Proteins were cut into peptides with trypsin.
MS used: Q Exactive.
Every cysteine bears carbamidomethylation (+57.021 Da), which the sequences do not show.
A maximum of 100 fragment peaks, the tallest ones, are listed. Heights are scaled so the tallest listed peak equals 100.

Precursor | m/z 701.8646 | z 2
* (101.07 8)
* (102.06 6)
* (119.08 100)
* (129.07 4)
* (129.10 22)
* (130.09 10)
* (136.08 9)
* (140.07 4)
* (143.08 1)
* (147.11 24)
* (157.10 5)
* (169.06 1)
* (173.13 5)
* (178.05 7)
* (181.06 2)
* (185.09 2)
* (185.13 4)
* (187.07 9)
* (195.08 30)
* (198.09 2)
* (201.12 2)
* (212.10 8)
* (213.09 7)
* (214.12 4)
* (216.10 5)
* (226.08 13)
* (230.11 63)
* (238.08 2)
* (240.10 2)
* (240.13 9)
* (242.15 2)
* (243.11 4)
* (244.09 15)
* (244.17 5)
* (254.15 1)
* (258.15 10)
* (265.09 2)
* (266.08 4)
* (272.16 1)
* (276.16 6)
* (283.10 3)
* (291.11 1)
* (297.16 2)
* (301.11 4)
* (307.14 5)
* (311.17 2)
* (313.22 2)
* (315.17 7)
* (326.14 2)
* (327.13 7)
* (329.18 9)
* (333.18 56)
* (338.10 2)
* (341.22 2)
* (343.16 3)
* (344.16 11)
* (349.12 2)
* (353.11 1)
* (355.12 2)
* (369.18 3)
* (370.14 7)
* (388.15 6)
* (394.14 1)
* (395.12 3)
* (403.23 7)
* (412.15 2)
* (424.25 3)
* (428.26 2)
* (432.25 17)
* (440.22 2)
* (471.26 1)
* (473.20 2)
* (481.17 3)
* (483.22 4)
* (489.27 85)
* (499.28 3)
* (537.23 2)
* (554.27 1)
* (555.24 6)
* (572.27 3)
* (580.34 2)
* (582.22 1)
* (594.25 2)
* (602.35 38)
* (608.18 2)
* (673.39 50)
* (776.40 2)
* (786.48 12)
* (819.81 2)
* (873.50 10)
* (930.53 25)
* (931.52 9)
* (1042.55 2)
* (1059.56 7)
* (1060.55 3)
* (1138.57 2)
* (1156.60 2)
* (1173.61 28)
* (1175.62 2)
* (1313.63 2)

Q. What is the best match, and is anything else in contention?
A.
#1 TQNEGSIAIGVGEK: firm

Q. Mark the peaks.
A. 101.07 immonium Q, 102.06 immonium E, 129.10 y1-H2O, 130.09 y1-NH3, 147.11 y1, 157.10 internal-GV, 169.06 internal-EG-H2O, 173.13 internal-SI-CO, 185.13 internal-IA, 187.07 internal-EG, 201.12 internal-SI, 212.10 b2-H2O, 213.09 b2-NH3, 214.12 internal-GVG, 216.10 internal-NE-CO, 226.08 internal-NE-H2O, 230.11 b2, 242.15 internal-AIG, 243.11 internal-QN, 244.09 internal-NE, 254.15 internal-SIA-H2O, 258.15 y2-H2O, 272.16 internal-SIA, 276.16 y2, 283.10 internal-NEG-H2O, 301.11 internal-NEG, 315.17 y3-H2O, 326.14 b3-H2O, 327.13 b3-NH3, 329.18 internal-GSIA, 333.18 y3, 341.22 internal-AIGV, 343.16 internal-GVGE, 344.16 b3, 388.15 internal-NEGS, 428.26 y9-H2O++, 432.25 y4, 471.26 y5-H2O, 473.20 b4, 489.27 y5, 602.35 y6, 673.39 y7, 786.48 y8, 873.50 y9, 930.53 y10, 1042.55 y11-NH3, 1059.56 y11, 1156.60 y12-NH3, 1173.61 y12

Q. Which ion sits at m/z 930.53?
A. The peak at m/z 930.53 is the ion y10, which here means the last 10 residues (GSIAIGVGEK), charge 1+.